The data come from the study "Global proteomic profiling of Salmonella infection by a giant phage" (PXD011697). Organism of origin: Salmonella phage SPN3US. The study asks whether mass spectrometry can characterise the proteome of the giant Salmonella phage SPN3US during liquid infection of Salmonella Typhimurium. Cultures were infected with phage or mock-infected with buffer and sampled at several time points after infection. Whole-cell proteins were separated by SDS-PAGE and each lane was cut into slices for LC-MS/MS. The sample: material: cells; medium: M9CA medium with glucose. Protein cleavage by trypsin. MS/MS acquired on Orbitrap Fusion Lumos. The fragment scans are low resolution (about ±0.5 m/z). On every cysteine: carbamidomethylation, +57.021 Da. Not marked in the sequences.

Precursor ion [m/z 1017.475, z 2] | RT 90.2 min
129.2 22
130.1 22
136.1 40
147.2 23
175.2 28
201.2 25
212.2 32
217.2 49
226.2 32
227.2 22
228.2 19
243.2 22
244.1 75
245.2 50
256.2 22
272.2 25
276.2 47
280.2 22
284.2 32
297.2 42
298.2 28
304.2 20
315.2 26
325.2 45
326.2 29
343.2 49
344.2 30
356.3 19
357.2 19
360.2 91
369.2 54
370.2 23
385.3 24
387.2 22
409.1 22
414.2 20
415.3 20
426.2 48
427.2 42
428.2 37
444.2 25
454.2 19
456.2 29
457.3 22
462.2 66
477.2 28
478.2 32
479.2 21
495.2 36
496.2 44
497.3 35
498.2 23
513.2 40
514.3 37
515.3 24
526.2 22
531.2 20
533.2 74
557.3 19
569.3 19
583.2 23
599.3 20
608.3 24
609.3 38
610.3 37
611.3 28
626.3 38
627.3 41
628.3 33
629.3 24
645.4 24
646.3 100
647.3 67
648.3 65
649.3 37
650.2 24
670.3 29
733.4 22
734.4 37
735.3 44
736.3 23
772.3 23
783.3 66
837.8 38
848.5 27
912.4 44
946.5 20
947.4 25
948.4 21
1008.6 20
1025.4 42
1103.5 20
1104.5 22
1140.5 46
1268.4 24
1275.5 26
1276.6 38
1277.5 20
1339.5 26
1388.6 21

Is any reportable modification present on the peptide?
No modification to report.

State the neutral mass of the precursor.
Applying (m/z − 1.00728) × 2 yields 2032.935 Da.

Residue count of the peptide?
The peptide has 18 residues.

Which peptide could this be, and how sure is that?
#1 MLDMGFAQDIEHIAGETR 99%

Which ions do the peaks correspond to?
646.3: y6
360.2: b3
533.2: y5
462.2: y4
783.3: y7
217.2: a2
276.2: y2
1140.5: y10
912.4: y8
1025.4: y9
513.2: y9²⁺
837.8: y15²⁺
670.3: y12²⁺
175.2: y1
1339.5: y12
444.2: y4-H2O
1268.4: y11
772.3: y14²⁺
1104.5: b10-H2O
387.2: y3-H2O
1388.6: b12
1008.6: precursor-H2O²⁺

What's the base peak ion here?
At m/z 646.3: y6, corresponding to the last 6 residues (IAGETR), charge 1+.